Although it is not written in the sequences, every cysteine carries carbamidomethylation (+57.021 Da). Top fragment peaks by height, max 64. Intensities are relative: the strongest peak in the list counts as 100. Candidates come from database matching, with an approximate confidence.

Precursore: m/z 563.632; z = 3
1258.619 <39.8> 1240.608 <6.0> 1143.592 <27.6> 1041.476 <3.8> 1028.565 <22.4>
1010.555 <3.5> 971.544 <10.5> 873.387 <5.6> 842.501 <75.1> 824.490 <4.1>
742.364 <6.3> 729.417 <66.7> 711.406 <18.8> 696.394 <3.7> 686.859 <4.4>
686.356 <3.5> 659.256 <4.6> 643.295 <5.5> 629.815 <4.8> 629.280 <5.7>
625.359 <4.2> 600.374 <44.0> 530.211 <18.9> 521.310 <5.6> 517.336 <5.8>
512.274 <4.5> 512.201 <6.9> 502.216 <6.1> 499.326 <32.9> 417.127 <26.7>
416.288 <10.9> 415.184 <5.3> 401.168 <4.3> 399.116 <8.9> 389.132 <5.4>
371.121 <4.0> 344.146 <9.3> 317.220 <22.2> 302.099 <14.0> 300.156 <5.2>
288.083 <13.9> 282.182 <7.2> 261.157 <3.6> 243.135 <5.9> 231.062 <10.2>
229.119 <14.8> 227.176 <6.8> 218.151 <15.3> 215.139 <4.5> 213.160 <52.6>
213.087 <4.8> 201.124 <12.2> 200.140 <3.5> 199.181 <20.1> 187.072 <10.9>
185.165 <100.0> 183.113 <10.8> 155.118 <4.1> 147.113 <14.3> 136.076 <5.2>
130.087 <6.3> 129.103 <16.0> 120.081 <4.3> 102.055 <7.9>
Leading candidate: unidentified
Observed mass: 1687.874 Da

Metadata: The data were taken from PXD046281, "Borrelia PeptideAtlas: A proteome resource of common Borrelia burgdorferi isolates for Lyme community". The sample comes from Borreliella burgdorferi. Experimental condition: run type: fraction series; strain: B31-5A4; extract: total proteome, high pH reversed-phase fractionation; fraction: fraction 14.